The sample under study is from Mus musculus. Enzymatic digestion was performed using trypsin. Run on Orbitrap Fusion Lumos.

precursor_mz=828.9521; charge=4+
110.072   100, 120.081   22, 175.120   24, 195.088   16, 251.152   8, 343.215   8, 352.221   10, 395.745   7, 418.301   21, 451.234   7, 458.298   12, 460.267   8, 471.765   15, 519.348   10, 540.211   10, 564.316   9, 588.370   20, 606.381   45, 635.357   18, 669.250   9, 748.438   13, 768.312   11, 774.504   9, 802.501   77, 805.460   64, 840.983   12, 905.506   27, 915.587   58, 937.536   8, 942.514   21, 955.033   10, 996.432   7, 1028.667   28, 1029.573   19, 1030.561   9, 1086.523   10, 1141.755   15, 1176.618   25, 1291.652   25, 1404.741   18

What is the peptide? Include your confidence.
(+304.21)-ITSPVLIIHGTEDEVIDFSHGLALFER
P(correct): 99%

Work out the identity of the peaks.
Imm-H = 110.072 | b5 = 802.501 | y7 = 805.460 | b6 = 915.587 | b3 = 606.381 | b7 = 1028.667 | b14++ = 905.506 | y10 = 1176.618 | y11 = 1291.652 | y1 = 175.120 | Imm-F = 120.081 | y8 = 942.514 | b1 = 418.301 | b3-H2O = 588.370 | y5 = 635.357 | y12 = 1404.741 | int(HG) = 195.088 | y8++ = 471.765 | b8 = 1141.755 | y6 = 748.438 | b13++ = 840.983 | b2 = 519.348 | b15++ = 955.033 | y19++ = 1086.523 | y4 = 564.316 | a5 = 774.504 | int(IH) = 251.152 | y3 = 451.234

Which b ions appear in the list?
b1, b2, b3, b5, b6, b7, b8, b13, b14 and b15.

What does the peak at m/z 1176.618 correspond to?
The peak at m/z 1176.618 belongs to y10, i.e. the last 10 residues (FSHGLALFER), charge 1+.

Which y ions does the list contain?
y1, y3, y4, y5, y6, y7, y8, y10, y11, y12 and y19.